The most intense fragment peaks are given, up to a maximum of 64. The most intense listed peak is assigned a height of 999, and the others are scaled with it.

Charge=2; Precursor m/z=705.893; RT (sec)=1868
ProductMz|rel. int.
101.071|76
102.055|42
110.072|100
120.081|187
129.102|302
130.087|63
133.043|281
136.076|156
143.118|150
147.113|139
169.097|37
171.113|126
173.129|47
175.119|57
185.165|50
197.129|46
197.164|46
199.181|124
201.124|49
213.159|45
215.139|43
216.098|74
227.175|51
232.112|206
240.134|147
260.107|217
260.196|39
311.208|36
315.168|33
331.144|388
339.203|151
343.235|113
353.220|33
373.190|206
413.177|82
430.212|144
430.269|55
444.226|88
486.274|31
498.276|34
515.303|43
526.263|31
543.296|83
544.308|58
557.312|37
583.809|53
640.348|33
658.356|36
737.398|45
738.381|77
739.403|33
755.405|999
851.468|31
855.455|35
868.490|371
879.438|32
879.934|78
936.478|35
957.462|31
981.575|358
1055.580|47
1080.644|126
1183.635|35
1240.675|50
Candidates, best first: {"AVC(cam)VLLPNNSPVK": 0.99}
Modifications: carbamidomethylation on C3
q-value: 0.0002
Source protein: Superoxide dismutase [Cu-Zn] (pdam_00010743, A0A3M6UXU8)
Location: 6-18
Order not fixed by the main ion series: A1-V2, P11-V12
Explained peaks: {"755.405": "y7", "331.144": "b3", "868.490": "y8", "981.575": "y9", "129.102": "y1-H2O", "133.043": "imm. C(cam)", "260.107": "int(VC(cam))", "232.112": "int(VC(cam)-CO)", "373.190": "int(C(cam)VL)", "143.118": "a2", "430.212": "b4", "147.113": "y1", "1080.644": "y10", "171.113": "b2", "199.181": "int(LL-CO)", "343.235": "y3", "543.296": "b5", "413.177": "int(PNNS)", "738.381": "y7-NH3", "130.087": "y1-NH3", "544.308": "y5", "430.269": "y4", "227.175": "int(LL)", "1240.675": "y11", "185.165": "int(VL-CO)", "197.129": "int(PV)", "213.159": "int(VL)", "737.398": "y7-H2O", "515.303": "a5", "658.356": "y6", "640.348": "y6-H2O", "851.468": "y8-NH3", "486.274": "int(C(cam)VLL)"}

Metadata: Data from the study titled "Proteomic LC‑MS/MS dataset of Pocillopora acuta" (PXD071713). Species sampled: Pocillopora acuta. Conditions of this sample: material: whole larvae (pool of 10); time: stage 4 settler. The protease here was trypsin. Acquisition: HCD on Q Exactive HF.